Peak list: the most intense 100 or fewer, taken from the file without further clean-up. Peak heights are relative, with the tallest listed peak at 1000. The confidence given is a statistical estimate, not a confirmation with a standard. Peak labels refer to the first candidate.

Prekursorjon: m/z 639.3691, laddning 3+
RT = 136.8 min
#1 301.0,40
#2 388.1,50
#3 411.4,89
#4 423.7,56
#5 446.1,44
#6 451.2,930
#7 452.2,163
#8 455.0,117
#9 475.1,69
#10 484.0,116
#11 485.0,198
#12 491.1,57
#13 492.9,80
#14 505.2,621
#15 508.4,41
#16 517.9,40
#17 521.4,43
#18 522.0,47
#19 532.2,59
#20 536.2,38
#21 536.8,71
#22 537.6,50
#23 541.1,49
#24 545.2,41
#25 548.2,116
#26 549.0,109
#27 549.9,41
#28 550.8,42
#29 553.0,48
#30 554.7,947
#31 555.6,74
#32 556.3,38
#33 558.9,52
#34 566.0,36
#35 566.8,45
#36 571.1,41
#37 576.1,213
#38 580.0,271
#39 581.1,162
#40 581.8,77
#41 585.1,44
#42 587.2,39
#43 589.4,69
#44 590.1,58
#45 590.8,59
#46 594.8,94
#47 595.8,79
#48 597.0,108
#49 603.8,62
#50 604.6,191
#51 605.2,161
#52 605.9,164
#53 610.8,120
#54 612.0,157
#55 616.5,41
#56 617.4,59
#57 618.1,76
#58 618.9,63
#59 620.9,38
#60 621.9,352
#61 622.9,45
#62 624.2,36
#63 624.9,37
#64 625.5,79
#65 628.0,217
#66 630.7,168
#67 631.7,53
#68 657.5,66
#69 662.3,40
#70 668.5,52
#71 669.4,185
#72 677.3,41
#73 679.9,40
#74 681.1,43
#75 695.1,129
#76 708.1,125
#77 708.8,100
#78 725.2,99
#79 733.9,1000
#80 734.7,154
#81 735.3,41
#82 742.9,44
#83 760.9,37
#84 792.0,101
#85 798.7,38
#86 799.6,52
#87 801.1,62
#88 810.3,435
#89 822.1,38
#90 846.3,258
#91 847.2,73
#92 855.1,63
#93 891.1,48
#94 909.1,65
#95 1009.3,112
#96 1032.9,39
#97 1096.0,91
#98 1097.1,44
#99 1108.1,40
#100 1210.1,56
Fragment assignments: 451.2 (y1) | 580.0 (y2) | 708.1 (y3) | 411.4 (y4 2+) | 505.2 (b2) | 484.0 (b6 2+) | 548.2 (b7 2+) | 604.6 (b8 2+) | 733.9 (b10 2+) | 452.2 (y1 13C)
Interpretation: [TMTpro]-LSEYGLQLQEK[TMTpro]
Confidence: 0.98
Error: -3.0 ppm
Share of listed intensity explained: 30%
Residues whose order the peaks leave open: L1-S2, E3-L6

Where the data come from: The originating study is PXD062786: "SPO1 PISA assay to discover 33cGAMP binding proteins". organism=Bacillus phage SPO1. Recorded for this sample: material: phage-infected cell lysate; extract: soluble protein after heat treatment (PISA); multiplexed conditions: buffer control, 3′3′-cGAMP 200 µM, 3′3′-cGG 200 µM; heat gradient 48–58 °C. The protease here was trypsin. These are CID spectra acquired on Orbitrap Eclipse. Low-resolution MS/MS; allow 0.5 m/z on fragment masses.